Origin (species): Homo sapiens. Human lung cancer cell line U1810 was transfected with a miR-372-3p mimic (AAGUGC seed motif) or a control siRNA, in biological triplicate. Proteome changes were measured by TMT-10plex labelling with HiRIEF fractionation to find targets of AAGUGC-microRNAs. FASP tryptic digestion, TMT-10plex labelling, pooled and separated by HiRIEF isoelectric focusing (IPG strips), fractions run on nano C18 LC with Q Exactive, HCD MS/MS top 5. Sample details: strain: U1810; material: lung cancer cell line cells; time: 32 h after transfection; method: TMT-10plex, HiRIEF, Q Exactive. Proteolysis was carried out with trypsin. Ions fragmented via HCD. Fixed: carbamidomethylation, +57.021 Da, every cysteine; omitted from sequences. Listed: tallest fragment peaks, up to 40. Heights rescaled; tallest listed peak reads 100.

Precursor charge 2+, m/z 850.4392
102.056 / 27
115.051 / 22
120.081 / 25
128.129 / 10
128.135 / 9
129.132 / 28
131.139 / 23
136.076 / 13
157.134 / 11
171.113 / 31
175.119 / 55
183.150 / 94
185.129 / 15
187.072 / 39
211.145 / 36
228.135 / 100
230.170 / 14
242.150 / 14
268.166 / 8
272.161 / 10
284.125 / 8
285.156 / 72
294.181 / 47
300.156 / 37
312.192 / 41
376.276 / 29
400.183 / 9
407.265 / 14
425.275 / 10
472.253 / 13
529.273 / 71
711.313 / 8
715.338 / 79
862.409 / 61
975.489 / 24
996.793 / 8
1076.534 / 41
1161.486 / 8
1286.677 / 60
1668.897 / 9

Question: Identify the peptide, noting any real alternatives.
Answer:
* [Carbamyl]-ALGEPITLFGEGPAER - 99%

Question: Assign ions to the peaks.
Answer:
ion	m/z
b2	228.135
int(PI-28)	183.150
y7	715.338
b3	285.156
y5	529.273
y8	862.409
y12	1286.677
y1	175.119
int(PIT-18)	294.181
y10	1076.534
int(PIT)	312.192
int(GE)	187.072
int(LGE)	300.156
int(PI)	211.145
int(LG)	171.113
imm E	102.056
imm F	120.081
y9	975.489
b1	115.051
y4	472.253
int(PITL)	425.275
int(GEP)	284.125

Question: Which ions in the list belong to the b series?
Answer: b1, b2 and b3.